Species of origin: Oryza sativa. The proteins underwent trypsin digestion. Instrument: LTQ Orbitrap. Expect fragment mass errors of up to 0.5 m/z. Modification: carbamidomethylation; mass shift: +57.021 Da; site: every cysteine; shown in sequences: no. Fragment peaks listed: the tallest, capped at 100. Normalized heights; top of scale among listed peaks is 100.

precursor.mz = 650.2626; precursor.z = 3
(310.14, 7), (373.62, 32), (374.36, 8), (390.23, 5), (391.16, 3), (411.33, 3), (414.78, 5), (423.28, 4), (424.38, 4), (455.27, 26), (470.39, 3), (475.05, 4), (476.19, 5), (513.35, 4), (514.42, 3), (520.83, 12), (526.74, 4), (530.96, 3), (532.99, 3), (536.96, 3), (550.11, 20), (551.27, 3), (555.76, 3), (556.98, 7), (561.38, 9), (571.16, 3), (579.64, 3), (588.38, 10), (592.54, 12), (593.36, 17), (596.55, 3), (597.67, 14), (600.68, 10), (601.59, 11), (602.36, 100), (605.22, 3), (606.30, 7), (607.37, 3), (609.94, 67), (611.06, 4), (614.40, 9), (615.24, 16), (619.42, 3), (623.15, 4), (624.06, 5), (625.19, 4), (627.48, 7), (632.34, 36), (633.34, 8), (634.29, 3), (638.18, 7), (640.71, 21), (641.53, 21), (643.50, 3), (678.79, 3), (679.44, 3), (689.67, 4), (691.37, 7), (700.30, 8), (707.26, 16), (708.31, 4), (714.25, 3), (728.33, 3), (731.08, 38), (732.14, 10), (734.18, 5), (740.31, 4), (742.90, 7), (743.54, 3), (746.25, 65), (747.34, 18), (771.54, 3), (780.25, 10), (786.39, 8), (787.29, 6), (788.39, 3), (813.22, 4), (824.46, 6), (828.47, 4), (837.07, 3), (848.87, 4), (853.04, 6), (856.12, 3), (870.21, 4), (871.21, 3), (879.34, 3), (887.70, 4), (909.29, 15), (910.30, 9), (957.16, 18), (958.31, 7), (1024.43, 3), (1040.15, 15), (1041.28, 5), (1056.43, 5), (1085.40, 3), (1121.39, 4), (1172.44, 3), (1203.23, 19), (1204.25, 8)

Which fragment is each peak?
y4 (550.11), y6 +PV (746.25), y6^2 (373.62), y7 +Y (909.29), y7^2 (455.27), y8 +D (1024.43), y9 +P (1121.39), y9^2 (561.38), y10^2 +P (609.94), y11^2 +C (689.67), y13^2 +SC (813.22), b5 (571.16), b6 +C (731.08), b9 +PPD (1040.15), b9^2 (520.83), b10 +Y (1203.23), b10^2 (602.36), b12^2 +PV (700.30), b13^2 +C (780.25), b15^2 +NT (887.70), y10-18^2 (600.68), b10-18^2 (593.36), y4+i (551.27), b6+i (732.14), y6+i (747.34), y7+i (910.30), b9+i (1041.28), b10+i (1204.25)

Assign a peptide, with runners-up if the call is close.
#1 DHASCCPPDYPVCNTR (almost certain, 99%)

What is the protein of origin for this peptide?
Oryzain beta chain (Os04g0670200, P25777), residues 424 to 439 (shared; other genes: 1).